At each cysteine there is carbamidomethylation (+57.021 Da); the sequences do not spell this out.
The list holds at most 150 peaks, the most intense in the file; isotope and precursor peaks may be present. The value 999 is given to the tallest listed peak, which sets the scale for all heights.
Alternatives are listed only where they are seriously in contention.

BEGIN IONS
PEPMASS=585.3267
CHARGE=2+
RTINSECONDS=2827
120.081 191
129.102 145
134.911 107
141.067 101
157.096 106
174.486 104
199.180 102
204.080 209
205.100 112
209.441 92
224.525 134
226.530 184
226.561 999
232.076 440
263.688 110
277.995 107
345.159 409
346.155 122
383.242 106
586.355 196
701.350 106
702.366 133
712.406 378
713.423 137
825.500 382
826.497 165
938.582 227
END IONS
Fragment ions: 712.406 [y7], 825.500 [y8], 938.582 [y9], 232.076 [b2], 345.159 [b3], 204.080 [a2], 826.497 [y8 M+1]
Candidate: CAIIAAANPIR
Chance of being right: 90%
Formula: C50H88N16O14S | Theoretical neutral mass: 1168.6387 Da | Precursor error: +0.2 ppm | Share of listed intensity explained: 39%

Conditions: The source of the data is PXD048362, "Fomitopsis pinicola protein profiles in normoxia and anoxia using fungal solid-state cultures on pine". The sample was taken from Fomitopsis pinicola. Protein cleavage by trypsin. The data come from Orbitrap Exploris 480.